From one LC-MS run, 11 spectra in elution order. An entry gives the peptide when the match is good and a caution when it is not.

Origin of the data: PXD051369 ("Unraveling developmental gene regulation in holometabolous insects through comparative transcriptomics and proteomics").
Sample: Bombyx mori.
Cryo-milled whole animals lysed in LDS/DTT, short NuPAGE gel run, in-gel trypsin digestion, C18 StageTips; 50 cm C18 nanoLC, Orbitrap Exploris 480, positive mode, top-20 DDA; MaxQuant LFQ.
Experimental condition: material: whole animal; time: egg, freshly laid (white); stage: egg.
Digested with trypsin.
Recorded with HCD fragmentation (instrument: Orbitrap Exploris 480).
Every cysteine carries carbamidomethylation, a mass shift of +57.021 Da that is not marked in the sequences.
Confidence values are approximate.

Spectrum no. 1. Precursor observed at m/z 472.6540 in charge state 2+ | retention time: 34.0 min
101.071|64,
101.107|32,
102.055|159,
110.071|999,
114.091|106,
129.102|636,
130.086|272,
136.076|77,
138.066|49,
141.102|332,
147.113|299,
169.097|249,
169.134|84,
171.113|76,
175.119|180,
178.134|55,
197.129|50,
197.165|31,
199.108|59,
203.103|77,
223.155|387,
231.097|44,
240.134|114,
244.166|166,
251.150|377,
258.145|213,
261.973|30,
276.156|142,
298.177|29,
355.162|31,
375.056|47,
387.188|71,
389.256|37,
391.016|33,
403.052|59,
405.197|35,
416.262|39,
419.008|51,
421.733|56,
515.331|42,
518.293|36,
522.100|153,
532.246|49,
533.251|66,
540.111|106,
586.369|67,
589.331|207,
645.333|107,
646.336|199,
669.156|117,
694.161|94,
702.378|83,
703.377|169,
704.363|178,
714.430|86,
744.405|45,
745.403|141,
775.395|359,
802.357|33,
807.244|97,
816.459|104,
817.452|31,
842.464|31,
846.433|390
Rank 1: not identified

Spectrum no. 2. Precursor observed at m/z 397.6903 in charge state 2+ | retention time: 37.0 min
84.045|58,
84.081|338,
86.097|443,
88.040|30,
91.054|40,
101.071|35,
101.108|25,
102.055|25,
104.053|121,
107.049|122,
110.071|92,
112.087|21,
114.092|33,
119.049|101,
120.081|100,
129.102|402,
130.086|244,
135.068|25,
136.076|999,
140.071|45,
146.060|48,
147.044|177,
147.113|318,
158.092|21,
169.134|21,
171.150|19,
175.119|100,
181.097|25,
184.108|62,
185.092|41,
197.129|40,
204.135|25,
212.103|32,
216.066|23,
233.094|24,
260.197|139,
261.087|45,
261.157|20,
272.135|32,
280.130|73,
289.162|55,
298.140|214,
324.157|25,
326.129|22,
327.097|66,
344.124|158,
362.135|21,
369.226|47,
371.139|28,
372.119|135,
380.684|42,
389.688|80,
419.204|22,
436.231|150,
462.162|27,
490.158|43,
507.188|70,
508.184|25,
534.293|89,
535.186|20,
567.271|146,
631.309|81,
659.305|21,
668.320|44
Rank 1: none found

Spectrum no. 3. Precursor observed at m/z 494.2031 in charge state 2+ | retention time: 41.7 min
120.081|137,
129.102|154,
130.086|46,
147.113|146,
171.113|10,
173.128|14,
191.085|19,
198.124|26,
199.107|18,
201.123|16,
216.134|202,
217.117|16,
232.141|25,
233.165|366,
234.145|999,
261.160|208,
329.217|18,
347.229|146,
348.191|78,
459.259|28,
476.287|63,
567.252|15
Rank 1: no confident match

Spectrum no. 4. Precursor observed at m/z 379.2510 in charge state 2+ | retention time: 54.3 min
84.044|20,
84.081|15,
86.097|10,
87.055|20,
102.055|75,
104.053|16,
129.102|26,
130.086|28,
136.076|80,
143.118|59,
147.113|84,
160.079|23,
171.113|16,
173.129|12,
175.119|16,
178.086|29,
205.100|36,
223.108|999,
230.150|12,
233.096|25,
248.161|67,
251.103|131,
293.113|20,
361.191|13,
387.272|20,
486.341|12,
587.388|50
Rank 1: AVTVLVR
Posterior probability: 0.80
Close rivals: none
Fragment ions: a2 = 143.12, y5 = 587.39, y3 = 387.27, y1 = 175.12, b2 = 171.11, y4 = 486.34, imm(L/I) = 86.10

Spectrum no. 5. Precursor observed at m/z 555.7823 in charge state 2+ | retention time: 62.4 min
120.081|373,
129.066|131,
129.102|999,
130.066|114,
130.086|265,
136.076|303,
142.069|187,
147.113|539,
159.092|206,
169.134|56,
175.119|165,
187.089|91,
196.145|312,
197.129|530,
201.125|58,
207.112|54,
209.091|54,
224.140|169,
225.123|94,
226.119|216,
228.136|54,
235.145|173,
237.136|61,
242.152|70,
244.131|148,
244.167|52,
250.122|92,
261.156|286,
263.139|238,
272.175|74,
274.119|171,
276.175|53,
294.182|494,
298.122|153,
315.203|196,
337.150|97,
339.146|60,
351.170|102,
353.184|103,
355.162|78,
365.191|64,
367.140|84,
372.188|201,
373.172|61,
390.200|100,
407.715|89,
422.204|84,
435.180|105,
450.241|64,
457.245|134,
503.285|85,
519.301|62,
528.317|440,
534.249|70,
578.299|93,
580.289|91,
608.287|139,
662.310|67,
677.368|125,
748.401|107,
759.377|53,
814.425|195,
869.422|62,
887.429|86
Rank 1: unidentified

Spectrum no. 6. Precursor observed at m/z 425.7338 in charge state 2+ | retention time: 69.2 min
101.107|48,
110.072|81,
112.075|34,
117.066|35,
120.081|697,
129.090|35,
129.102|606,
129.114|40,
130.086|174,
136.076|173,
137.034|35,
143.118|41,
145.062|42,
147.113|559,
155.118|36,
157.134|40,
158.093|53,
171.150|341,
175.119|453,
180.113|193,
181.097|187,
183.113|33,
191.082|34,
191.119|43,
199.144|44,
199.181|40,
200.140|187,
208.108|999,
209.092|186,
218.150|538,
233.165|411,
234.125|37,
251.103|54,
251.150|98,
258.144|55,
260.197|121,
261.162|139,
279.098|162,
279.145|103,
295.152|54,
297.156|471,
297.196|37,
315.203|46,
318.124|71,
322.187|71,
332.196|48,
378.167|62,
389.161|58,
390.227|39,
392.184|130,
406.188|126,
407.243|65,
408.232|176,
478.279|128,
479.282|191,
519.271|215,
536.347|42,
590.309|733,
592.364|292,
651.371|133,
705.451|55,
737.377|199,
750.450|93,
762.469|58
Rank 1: LFALACR
Posterior probability: 0.80
Close rivals: none
Fragment ions: y5 = 590.31, imm(F) = 120.08, y1 = 175.12, a2 = 233.17, y4 = 519.27, y6 = 737.38, b2 = 261.16, y3 = 406.19, y2-NH3 = 318.12, y3-NH3 = 389.16, y1-NH3 = 158.09, b3 = 332.20, imm(R) = 129.11

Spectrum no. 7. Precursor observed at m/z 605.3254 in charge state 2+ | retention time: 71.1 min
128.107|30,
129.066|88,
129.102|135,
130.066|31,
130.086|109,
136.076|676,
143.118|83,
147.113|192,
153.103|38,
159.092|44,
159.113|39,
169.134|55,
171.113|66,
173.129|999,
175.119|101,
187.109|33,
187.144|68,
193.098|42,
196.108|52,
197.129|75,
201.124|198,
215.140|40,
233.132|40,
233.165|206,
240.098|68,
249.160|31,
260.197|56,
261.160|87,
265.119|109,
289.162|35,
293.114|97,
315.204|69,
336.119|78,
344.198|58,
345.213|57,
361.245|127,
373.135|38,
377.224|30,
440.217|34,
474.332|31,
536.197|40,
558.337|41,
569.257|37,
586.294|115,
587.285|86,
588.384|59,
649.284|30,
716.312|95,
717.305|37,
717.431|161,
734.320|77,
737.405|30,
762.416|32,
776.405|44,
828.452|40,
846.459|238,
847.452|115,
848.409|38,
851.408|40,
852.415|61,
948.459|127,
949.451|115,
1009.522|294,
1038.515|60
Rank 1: SLYEENITLK
Posterior probability: 0.85
Close rivals: none
Fragment ions: a2 = 173.13, imm(Y) = 136.08, y8 = 1009.52, y7 = 846.46, b2 = 201.12, y1 = 147.11, y1-H2O = 129.10, y3 = 361.25, internal-YE-CO = 265.12, y1-NH3 = 130.09, internal-YE = 293.11, internal-IT-H2O = 197.13, internal-IT-CO = 187.14, y2 = 260.20, internal-YEEN = 536.20, y7-H2O = 828.45, internal-IT = 215.14, internal-EEN = 373.14, y4 = 474.33

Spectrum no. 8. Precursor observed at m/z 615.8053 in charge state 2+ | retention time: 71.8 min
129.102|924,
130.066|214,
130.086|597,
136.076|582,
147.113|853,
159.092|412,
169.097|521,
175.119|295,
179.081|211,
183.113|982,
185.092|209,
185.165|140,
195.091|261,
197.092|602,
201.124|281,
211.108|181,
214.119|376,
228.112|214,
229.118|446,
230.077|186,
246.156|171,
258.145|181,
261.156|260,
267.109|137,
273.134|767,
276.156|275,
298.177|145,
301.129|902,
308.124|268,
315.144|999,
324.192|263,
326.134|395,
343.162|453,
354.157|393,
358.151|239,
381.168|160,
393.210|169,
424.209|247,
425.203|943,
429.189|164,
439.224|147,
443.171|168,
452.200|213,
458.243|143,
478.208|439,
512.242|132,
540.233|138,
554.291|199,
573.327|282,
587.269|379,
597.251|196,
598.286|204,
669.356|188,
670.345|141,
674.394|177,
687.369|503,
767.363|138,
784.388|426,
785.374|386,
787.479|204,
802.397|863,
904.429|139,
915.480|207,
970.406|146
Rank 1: VNIDWVDQNK
Posterior probability: 0.40
Close rivals: none
Fragment ions: b4-NH3 = 425.20, y1-H2O = 129.10, y1 = 147.11, b2-NH3 = 197.09, y1-NH3 = 130.09, imm(W) = 159.09, b2 = 214.12, y2 = 261.16, y7 = 904.43

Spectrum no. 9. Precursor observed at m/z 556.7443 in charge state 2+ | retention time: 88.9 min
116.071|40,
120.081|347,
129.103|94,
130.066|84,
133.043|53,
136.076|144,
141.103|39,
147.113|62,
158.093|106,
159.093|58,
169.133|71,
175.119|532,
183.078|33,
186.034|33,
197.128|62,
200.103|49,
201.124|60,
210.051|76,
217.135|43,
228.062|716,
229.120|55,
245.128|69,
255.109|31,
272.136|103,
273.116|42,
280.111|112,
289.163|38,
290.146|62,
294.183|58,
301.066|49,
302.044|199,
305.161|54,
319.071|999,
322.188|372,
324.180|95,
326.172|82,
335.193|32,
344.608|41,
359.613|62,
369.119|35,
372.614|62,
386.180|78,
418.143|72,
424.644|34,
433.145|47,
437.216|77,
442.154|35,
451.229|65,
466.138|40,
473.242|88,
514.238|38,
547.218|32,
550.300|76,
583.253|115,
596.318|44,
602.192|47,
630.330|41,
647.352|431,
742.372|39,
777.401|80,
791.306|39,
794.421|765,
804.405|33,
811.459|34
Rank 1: unknown

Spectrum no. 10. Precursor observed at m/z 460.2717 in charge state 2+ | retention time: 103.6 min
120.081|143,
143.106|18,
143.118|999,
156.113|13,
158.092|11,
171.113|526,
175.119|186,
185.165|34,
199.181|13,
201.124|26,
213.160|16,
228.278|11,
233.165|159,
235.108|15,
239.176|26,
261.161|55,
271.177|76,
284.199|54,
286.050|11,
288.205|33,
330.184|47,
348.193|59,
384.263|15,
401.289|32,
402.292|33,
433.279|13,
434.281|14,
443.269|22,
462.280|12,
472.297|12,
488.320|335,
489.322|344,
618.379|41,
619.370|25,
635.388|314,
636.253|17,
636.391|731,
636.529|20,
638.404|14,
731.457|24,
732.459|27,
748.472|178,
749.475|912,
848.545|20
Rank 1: unassigned
Part of the spectrum fits: AVLFSILR, charge 2, m/z 459.79; its peaks: b2 = 171.11, y1 = 175.12, b3 = 284.20, y2 = 288.21, y3 = 401.29, y4 = 488.32, y5 = 635.39, y6 = 748.47

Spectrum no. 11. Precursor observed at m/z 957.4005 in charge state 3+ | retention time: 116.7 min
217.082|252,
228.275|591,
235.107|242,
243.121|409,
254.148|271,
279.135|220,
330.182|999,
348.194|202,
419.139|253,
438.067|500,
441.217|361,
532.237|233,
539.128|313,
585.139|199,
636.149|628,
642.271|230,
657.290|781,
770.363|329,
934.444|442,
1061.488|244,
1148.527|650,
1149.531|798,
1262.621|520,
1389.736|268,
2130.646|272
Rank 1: no peptide assigned